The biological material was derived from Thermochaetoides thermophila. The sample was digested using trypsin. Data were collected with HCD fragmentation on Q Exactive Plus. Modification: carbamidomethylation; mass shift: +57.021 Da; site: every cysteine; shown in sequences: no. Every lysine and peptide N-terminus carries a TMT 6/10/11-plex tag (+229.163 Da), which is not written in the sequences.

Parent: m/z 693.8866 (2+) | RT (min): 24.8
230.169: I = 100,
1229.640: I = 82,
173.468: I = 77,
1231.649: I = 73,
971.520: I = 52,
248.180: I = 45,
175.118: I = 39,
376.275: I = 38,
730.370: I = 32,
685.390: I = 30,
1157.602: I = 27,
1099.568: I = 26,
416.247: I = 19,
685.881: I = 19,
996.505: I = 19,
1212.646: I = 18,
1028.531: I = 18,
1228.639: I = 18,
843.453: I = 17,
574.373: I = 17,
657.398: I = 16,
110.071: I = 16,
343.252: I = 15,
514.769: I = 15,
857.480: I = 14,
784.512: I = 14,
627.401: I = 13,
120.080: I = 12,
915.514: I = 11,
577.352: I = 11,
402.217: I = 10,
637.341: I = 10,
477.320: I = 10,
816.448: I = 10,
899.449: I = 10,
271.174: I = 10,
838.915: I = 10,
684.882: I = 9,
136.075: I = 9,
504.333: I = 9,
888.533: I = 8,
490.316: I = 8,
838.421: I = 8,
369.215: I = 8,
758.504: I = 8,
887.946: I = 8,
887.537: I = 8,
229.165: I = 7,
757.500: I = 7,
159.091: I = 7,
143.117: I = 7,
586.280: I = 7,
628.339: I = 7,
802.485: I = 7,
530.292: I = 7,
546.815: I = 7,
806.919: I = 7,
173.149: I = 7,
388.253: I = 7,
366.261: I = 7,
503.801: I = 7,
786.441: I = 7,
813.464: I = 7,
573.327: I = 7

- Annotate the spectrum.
  175.118 [y1 +R] | 657.398 [y6] | 786.441 [y7 +E] | 857.480 [y8 +A] | 416.247 [b1 +W] | 530.292 [b2 +N] | 730.370 [b4 +AE] | 843.453 [b5 +L] | 971.520 [b6 +Q] | 1028.531 [b7 +G] | 1099.568 [b8 +A] | 1212.646 [b9 +L] | 271.174 [y2-NH3] | 388.253 [a1] | 573.327 [a3] | 684.882 [precursor-H2O 2+] | 159.091 [imm. W] | 230.169 [cleaved tag]

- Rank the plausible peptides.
  WNAELQGALR, almost certain, 99%

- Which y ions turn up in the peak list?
  y1, y6, y7 and y8.

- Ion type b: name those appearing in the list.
  b1, b2, b4, b5, b6, b7, b8 and b9.

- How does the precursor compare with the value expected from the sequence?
  By calculation the m/z is 693.8882, which means an error of -2.3 ppm.

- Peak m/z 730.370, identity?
  The signal at m/z 730.370 corresponds to b4, namely the first 4 residues (WNAE), charge 1+.